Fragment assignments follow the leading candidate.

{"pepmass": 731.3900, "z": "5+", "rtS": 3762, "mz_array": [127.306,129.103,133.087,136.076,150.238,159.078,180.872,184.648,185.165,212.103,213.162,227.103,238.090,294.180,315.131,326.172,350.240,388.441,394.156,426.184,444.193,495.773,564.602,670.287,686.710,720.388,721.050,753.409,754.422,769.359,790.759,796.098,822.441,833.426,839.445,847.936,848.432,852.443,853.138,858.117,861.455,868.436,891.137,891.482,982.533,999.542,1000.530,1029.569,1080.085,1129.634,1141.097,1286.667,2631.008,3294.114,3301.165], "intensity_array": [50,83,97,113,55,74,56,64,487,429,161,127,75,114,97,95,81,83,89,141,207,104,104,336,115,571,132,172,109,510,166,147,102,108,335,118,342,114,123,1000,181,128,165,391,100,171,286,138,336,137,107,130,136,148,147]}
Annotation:
- 294.18: y2
- 495.77: y8²⁺
- 1029.57: y17²⁺
- 686.71: y17³⁺
- 1080.09: y18²⁺
- 720.39: y18³⁺
- 1129.63: y19²⁺
- 796.10: y20³⁺
- 1286.67: y22²⁺
- 858.12: y22³⁺
- 891.14: y23³⁺
- 999.54: y26³⁺
- 213.16: b2
- 753.41: b7
- 129.10: y1-H2O
- 839.45: y14-NH3²⁺
- 185.17: a2
- 212.10: int PN
- 227.10: int PE
- 315.13: int GEQ
- 326.17: int PEV
- 444.19: int PNMT
- 670.29: int PNMTPE
- 136.08: immonium Y
Assignment: LVPNMTPEVVGEQVTSYLTKKFAELRSPNEFK selected as M+1
ID confidence: strong, 90%
Other candidates: none close
Mods: none
Formula: C165H263N41O50S
Backbone bonds with an ion: 11 of 31
Protein's organism: Homo sapiens
Order not shown by the fragments: L1-V2, P3-T6, E8-V9, G11-E12, S16-E24, L25-E30, F31-K32

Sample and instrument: The sample was prepared from Homo sapiens. Cleavage enzyme: trypsin. Ion dissociation was performed by HCD.